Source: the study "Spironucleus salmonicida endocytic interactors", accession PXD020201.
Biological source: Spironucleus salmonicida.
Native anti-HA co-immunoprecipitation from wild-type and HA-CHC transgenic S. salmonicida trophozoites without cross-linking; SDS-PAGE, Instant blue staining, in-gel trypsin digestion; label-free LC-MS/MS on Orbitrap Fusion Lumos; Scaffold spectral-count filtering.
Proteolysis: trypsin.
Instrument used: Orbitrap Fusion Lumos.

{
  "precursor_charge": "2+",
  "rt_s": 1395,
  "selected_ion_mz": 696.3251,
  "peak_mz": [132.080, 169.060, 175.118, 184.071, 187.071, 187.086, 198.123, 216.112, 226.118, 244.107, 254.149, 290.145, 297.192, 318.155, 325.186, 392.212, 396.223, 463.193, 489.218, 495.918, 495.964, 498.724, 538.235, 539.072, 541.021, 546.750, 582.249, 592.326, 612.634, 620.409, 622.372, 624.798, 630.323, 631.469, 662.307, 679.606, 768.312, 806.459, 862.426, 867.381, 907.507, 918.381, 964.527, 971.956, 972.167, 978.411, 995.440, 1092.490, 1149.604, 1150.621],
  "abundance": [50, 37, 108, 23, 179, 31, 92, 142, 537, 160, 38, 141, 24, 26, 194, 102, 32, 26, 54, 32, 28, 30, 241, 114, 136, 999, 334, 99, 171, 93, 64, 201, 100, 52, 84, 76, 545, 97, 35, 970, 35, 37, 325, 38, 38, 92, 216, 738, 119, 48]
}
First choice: EGIPQVADYEDR [0.99]
Modified residues: none | Elemental formula: C59H90N16O23 | Precursor mass error: -0.6 ppm | Explained intensity: 67% | Cleavages seen: 8 of 11 | Protein's organism: Spironucleus salmonicida | Measured neutral mass: 1390.636 Da
Peak annotations:
169.06  b_2-H2O
175.12  y_1
187.07  b_2
198.12  PQ-CO internal
226.12  PQ internal
290.15  y_2
325.19  PQV internal
396.22  GIPQ internal
489.22  y_8-H2O++
538.24  y_9-NH3++
546.75  y_9++
582.25  y_4
768.31  y_6
867.38  y_7
978.41  y_8-NH3
995.44  y_8
1092.49  y_9